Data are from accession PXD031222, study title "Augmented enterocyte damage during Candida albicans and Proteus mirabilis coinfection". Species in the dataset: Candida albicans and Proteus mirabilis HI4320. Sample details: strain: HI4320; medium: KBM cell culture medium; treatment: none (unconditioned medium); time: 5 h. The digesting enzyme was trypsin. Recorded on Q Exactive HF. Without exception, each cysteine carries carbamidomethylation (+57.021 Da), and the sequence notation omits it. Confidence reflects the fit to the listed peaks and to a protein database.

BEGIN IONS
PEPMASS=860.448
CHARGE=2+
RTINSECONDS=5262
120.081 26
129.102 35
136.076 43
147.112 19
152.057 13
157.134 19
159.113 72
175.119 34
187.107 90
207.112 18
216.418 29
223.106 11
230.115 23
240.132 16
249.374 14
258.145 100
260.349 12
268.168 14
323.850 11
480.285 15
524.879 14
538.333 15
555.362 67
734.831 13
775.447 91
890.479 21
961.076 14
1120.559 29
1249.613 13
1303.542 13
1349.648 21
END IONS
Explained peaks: {"immonium Y": 136.076, "a2": 159.113, "y1": 175.119, "b2": 187.107, "internal TQ": 230.115, "b3-H2O": 240.132, "b3": 258.145, "y5-NH3": 538.333, "y5": 555.362, "y7": 775.447, "y8": 890.479, "y10": 1120.559}
Putative IDs:
1. SVALTQTEDGYPALVR - 99%
Monoisotopic mass: 1718.8839 Da; Protein's organism: Proteus mirabilis; Observed mass: 1718.881 Da; Peptide ends: one end was not made by the enzyme; Order not shown by the fragments: S1-V2, L4-Q6, T7-E8, G10-Y11, P12-V15